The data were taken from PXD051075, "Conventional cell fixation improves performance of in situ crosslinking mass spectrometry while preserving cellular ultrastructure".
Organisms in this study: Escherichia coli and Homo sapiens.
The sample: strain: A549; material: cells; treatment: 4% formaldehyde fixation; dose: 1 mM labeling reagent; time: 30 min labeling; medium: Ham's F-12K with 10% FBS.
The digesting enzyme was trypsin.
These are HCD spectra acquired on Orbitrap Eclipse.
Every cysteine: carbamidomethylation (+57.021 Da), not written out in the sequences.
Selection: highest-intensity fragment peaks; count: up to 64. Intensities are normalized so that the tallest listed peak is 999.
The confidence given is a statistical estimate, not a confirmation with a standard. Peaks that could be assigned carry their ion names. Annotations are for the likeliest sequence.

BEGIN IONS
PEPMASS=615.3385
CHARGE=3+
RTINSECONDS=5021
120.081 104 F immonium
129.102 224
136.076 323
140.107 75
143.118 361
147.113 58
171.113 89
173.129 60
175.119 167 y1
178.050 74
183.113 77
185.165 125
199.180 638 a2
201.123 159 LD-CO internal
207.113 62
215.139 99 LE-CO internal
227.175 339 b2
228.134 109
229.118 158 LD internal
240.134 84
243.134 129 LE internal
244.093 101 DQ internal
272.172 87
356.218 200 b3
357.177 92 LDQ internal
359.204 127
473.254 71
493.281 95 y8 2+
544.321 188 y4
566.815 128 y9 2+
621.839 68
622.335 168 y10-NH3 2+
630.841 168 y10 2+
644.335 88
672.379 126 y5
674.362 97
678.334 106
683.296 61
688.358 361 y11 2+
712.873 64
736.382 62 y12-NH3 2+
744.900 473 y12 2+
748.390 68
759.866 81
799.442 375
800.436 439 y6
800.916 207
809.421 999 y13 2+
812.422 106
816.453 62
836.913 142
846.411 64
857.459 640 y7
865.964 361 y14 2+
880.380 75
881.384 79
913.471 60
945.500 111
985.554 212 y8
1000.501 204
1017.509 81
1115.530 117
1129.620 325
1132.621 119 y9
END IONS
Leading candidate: ILELDQFKGQQGQK[Propionyl]R [0.65]